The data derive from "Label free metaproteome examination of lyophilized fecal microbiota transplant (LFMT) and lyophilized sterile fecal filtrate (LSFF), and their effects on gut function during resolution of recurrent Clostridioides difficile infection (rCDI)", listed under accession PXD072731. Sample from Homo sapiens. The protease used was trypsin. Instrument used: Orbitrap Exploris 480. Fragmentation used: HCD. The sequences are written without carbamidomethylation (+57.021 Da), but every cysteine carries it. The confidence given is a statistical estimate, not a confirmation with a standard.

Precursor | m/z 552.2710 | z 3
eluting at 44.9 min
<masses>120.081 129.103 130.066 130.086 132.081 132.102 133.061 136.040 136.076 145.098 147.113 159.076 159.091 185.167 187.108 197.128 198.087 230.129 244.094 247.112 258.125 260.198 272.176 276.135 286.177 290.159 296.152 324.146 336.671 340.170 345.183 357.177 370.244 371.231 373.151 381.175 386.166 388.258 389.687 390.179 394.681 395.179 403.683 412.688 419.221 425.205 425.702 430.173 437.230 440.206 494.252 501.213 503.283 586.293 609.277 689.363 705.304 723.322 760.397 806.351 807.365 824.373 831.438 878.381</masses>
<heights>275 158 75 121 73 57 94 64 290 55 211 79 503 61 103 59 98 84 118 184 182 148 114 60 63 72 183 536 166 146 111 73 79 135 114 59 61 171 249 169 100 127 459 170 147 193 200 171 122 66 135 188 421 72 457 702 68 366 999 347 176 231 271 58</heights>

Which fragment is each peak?
* 129.103 = y1-H2O
* 130.086 = y1-NH3
* 147.113 = y1
* 159.091 = Imm-W
* 230.129 = int. AW-CO
* 244.094 = int. DQ
* 258.125 = int. AW
* 260.198 = y2
* 296.152 = a2
* 324.146 = b2
* 336.671 = y5-NH3++
* 345.183 = y5++
* 357.177 = int. DQL
* 370.244 = y3-H2O
* 371.231 = y3-NH3
* 373.151 = int. AWD
* 388.258 = y3
* 403.683 = b7-H2O++
* 412.688 = b7++
* 419.221 = b3-H2O
* 430.173 = int. WDQ
* 437.230 = b3
* 494.252 = b4
* 501.213 = int. AWDQ
* 503.283 = y4
* 609.277 = b5
* 689.363 = y5
* 723.322 = b6
* 760.397 = y6
* 806.351 = b7-H2O
* 824.373 = b7
* 831.438 = y7
* 878.381 = b8-NH3

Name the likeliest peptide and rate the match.
HWLGDNTAAWDQLK
ID confidence: confident
Alternative assignments: none found

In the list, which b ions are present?
b2, b3, b4, b5, b6 and b7.

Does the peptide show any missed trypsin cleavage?
Missed cleavages: none.